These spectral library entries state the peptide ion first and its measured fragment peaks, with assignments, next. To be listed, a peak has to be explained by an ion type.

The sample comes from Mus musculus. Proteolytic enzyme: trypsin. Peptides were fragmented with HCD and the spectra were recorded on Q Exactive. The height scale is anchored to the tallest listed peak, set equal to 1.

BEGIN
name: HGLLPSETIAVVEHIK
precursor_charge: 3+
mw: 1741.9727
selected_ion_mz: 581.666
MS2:
129.102 | 0.24 (y1-H2O)
130.086 | 0.15 (y1-NH3)
147.112 | 0.21 (y1)
308.170 | 0.23 (b3)
421.256 | 0.60 (b4)
526.294 | 0.29 (y4)
625.368 | 0.37 (y5)
724.437 | 0.59 (y6)
734.390 | 0.32 (b7)
795.473 | 1.00 (y7)
817.422 | 0.55 (b8-H2O)
835.428 | 0.42 (b8)
1009.604 | 0.32 (y9)
END
Certainty: 0.99

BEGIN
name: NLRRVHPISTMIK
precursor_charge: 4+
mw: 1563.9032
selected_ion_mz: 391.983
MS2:
110.072 | 0.14 (imm(H))
129.102 | 0.33 (y1-H2O)
130.086 | 0.26 (y1-NH3)
147.113 | 0.43 (y1)
242.188 | 0.07 (y2-H2O)
260.197 | 0.11 (y2)
270.673 | 0.08 (b4++)
302.117 | 0.13 (STM-H2O internal)
320.126 | 0.10 (STM internal)
320.207 | 0.61 (b5++)
366.225 | 0.13 (b3-H2O)
380.223 | 0.05 (b6-NH3++)
388.735 | 1.00 (b6++)
437.262 | 0.08 (b7++)
492.286 | 0.07 (y4)
493.802 | 0.05 (b8++)
528.315 | 0.11 (b9-H2O++)
537.321 | 0.05 (b9++)
578.836 | 0.11 (b10-H2O++)
579.319 | 0.26 (y5)
587.844 | 0.08 (b10++)
END
Certainty: 0.99

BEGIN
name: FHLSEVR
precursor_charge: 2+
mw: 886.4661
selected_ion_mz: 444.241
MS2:
72.081 | 0.32 (imm(V))
84.045 | 0.09 (imm(E-H2O))
86.097 | 1.00 (imm(L/I))
102.056 | 0.06 (imm(E))
110.072 | 0.50 (imm(H))
120.081 | 0.26 (imm(F))
158.092 | 0.05 (y1-NH3)
175.119 | 0.29 (y1)
257.139 | 0.23 (a2)
257.162 | 0.05 (y2-NH3)
274.187 | 0.30 (y2)
285.134 | 0.63 (b2)
370.705 | 0.37 (y6++)
398.218 | 0.07 (b3)
490.262 | 0.24 (y4)
603.346 | 0.54 (y5)
END
Certainty: 0.95

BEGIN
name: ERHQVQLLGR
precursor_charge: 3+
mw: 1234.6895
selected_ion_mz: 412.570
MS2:
86.097 | 1.00 (imm(L/I))
101.071 | 0.23 (imm(Q))
102.055 | 0.20 (a1)
110.072 | 0.32 (imm(H))
158.092 | 0.07 (y1-NH3)
175.119 | 0.34 (y1)
232.140 | 0.09 (y2)
345.224 | 0.10 (y3)
423.208 | 0.11 (b3)
458.308 | 0.14 (y4)
551.267 | 0.09 (b4)
569.336 | 0.11 (y5-NH3)
586.366 | 0.09 (y5)
650.329 | 0.10 (b5)
END
Certainty: 0.99